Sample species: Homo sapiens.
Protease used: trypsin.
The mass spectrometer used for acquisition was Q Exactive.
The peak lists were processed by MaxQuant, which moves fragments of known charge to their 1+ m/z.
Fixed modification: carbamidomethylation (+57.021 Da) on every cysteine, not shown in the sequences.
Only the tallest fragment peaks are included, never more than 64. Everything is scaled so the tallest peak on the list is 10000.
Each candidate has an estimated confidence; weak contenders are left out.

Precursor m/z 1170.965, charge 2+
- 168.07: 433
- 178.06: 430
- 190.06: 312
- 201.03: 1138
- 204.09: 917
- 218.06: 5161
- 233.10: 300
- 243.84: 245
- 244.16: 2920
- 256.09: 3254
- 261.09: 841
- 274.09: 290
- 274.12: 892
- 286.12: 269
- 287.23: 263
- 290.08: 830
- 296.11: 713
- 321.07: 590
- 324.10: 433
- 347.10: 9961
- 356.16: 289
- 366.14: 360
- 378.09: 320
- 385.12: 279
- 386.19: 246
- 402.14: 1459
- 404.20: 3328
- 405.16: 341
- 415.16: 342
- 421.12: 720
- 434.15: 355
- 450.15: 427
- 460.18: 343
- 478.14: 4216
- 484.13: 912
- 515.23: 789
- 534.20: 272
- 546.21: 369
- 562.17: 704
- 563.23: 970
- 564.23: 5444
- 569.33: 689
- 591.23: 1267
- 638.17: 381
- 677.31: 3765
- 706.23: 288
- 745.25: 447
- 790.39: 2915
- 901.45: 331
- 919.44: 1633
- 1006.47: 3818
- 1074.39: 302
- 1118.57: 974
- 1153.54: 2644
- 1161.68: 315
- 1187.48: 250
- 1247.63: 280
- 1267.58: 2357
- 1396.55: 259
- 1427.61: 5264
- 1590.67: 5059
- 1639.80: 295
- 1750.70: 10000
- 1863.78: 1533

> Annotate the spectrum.
* 244.16 = y2
* 404.20 = y3
* 564.23 = y4
* 677.31 = y5
* 790.39 = y6
* 919.44 = y7
* 1006.47 = y8
* 1153.54 = y9
* 1267.58 = y10
* 1427.61 = y11
* 1590.67 = y12
* 1750.70 = y13
* 1863.78 = y14
* 218.06 = b2
* 347.10 = b3
* 478.14 = b4
* 591.23 = b5
* 386.19 = y3-H2O
* 190.06 = a2
* 450.15 = a4
* 563.23 = a5
* 233.10 = internal EM-CO
* 261.09 = internal EM
* 274.12 = internal IC
* 290.08 = internal CE
* 296.11 = internal CY-CO
* 324.10 = internal CY
* 405.16 = internal MIC
* 421.12 = internal CEM
* 434.15 = internal LCC
* 484.13 = internal CYC
* 534.20 = internal CEMI

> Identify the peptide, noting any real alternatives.
GCEMICYCNFSELLCCPK
Est. probability: 99%
Competing matches: none in contention

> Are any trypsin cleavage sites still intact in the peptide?
There are none.

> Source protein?
Scrapie-responsive protein 1 (SCRG1, O75711), residues 64 to 81.

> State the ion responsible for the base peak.
The annotation at m/z 1750.70 is y13, which stands for the last 13 residues (CYCNFSELLCCPK), charge 1+.